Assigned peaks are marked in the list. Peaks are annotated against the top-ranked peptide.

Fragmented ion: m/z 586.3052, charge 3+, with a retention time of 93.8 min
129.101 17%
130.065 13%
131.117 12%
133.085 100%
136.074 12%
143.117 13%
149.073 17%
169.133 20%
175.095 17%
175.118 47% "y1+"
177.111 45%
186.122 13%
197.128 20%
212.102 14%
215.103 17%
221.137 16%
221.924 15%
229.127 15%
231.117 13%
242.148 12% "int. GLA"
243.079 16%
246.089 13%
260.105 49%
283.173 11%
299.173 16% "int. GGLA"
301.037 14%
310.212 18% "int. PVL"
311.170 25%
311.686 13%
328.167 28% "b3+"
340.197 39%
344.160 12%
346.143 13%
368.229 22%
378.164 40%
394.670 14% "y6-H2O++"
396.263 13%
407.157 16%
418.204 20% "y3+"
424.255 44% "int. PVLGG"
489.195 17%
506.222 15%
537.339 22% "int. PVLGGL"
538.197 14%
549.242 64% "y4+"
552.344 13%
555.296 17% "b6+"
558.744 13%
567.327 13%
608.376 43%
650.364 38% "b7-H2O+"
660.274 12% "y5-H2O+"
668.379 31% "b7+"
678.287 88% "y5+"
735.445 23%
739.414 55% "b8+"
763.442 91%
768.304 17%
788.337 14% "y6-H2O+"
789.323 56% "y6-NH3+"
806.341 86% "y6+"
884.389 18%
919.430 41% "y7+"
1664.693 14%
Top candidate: MPVLGGLAVLQEMNER, 0.99
Modifications: none | Intensity explained: 43% | Bonds covered: 10 of 15 | Taxon: Nitrospira moscoviensis | Measured neutral mass: 1755.894 Da | Order not shown by the fragments: M1-V3, L4-G6, N14-E15

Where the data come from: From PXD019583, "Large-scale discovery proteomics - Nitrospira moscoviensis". The sample was taken from Nitrospira moscoviensis. Digest: trypsin. The measurements were made on Q Exactive.